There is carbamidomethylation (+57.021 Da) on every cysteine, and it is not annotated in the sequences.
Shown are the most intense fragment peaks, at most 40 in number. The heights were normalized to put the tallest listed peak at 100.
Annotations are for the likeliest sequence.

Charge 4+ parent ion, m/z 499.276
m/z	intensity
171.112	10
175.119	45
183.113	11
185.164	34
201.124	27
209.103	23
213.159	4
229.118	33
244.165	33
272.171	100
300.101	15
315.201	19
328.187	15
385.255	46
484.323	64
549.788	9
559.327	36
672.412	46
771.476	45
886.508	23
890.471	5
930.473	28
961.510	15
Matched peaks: 175.119 = y1+ | 272.171 = y2+ | 385.255 = y3+ | 484.323 = y4+ | 890.471 = y8+ | 961.510 = y9+ | 549.788 = y10++ | 201.124 = b2+ | 183.113 = b2-H2O+ | 171.112 = AV internal | 185.164 = VI-CO internal | 209.103 = AH internal | 213.159 = VI internal | 229.118 = EV internal
Match: LSNGALAVVAHAGGYEVIPR [probable]
Molecular formula: C89H144N26O26
Calculated mass: 1993.0745 Da
Share of listed intensity explained: 62%
Backbone bonds with an ion: 8 of 19
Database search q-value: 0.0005
Source protein: Nucleoprotein/polynucleotide-associated enzyme (PP_1658, Q88MB6)
Position in protein: 119-138

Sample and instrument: The material is from Pseudomonas putida KT2440. Recorded for this sample: strain: PaW85 (KT2440 isogenic); material: whole cells; genotype: wild type; medium: M9 glucose + casamino acids; time: mid-log phase. Proteins were digested with trypsin. The mass spectrometer was LTQ Orbitrap XL.